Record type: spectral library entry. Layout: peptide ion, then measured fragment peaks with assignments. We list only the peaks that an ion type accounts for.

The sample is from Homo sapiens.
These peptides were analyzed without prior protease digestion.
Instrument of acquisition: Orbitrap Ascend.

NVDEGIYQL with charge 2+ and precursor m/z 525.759
> 132.102 ... 15 y1
> 136.076 ... 100 immonium Y
> 186.124 ... 38 a2
> 214.119 ... 9 b2
> 242.150 ... 26 y2-H2O
> 243.135 ... 21 y2-NH3
> 260.160 ... 9 y2
> 302.098 ... 23 internal DEG
> 329.146 ... 6 b3
> 406.197 ... 15 y3-NH3
> 415.183 ... 8 internal DEGI
> 423.226 ... 8 y3
> 498.183 ... 6 b5-NH3
> 515.211 ... 17 b5
> 600.299 ... 18 a6
> 610.281 ... 5 b6-H2O
> 611.269 ... 10 b6-NH3
> 628.293 ... 42 b6
> 774.335 ... 7 b7-NH3
> 791.358 ... 6 b7
Posterior probability: 99%

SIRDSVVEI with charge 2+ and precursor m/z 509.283
> 132.102 ... 12 y1
> 173.129 ... 5 a2
> 201.124 ... 4 b2
> 229.118 ... 6 internal VE
> 243.134 ... 41 y2-H2O
> 261.145 ... 2 y2
> 357.224 ... 1 b3
> 379.214 ... 1 b7(2+)
> 472.251 ... 1 b4
> 559.283 ... 4 b5
> 630.358 ... 17 a6
> 640.338 ... 1 b6-H2O
> 658.352 ... 55 b6
> 729.426 ... 36 a7
> 757.421 ... 100 b7
> 858.468 ... 10 a8
> 868.458 ... 1 b8-H2O
> 886.463 ... 87 b8
Posterior probability: 99%

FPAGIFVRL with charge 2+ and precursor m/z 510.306
> 120.081 ... 24 immonium F
> 132.102 ... 91 y1
> 217.134 ... 18 a2
> 245.129 ... 10 b2
> 369.264 ... 30 y3-H2O
> 534.341 ... 27 y4
> 704.446 ... 63 y6
> 775.484 ... 91 y7
> 872.535 ... 100 y8
> 1019.601 ... 24 precursor
Posterior probability: 99%

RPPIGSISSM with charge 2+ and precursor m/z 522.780
> 147.076 ... 4 internal SS-CO
> 150.059 ... 32 y1
> 157.061 ... 3 internal SS-H2O
> 175.071 ... 4 internal SS
> 219.080 ... 4 y2-H2O
> 237.091 ... 45 y2
> 254.161 ... 4 b2
> 295.674 ... 3 b6-H2O(2+)
> 304.680 ... 2 b6(2+)
> 306.112 ... 6 y3-H2O
> 324.122 ... 9 y3
> 361.221 ... 2 b7(2+)
> 395.733 ... 9 b8-H2O(2+)
> 436.304 ... 2 a4
> 464.298 ... 6 b4
> 580.355 ... 3 a6
> 590.342 ... 9 b6-H2O
> 608.352 ... 35 b6
> 693.441 ... 32 a7
> 721.436 ... 79 b7
> 780.474 ... 15 a8
> 790.458 ... 24 b8-H2O
> 808.468 ... 100 b8
> 867.501 ... 13 a9
> 877.491 ... 24 b9-H2O
> 895.500 ... 65 b9
Posterior probability: 99%

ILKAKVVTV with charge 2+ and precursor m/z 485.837
> 118.086 ... 2 y1
> 199.181 ... 31 a2
> 201.124 ... 6 y2-H2O
> 219.134 ... 24 y2
> 227.176 ... 7 b2
> 398.278 ... 4 internal AKVV
> 426.307 ... 3 b4
> 545.367 ... 3 y5
> 554.405 ... 2 b5
> 616.404 ... 20 y6
> 635.465 ... 2 b6-H2O
> 653.473 ... 4 b6
> 727.474 ... 5 y7-NH3
> 744.499 ... 100 y7
> 752.540 ... 15 b7
> 825.596 ... 5 a8
> 853.591 ... 17 b8
> 857.580 ... 34 y8
Posterior probability: 99%